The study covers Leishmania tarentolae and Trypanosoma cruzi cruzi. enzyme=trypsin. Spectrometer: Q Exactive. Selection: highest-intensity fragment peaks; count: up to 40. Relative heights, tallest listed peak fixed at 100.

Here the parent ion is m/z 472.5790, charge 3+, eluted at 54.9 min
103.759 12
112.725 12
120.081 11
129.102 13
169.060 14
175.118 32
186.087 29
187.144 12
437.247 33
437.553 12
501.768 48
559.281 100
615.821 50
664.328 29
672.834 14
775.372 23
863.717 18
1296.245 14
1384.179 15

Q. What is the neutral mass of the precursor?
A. The expression (m/z − 1.00728) × 3 evaluates to 1414.715 Da.

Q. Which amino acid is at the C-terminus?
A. Residue: arginine (R).

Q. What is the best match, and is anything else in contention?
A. ANIN[+0.9840]EQREATLR
Probability correct: 99%

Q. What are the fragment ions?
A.
  559.281 y9++
  615.821 y10++
  501.768 y8++
  437.247 y7++
  175.118 y1
  664.328 y11-NH3++
  186.087 b2
  169.060 b2-NH3

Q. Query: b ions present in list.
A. b2.

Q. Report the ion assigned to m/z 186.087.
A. It is b2 at m/z 186.087: the first 2 residues (AN), charge 1+.

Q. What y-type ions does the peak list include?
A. y1, y7, y8, y9 and y10.

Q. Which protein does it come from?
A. Uncharacterized protein (C4B63_69g60, A0A2V2UXC8, Trypanosoma cruzi), residues 147 to 158; it is shared, with other genes numbering 2.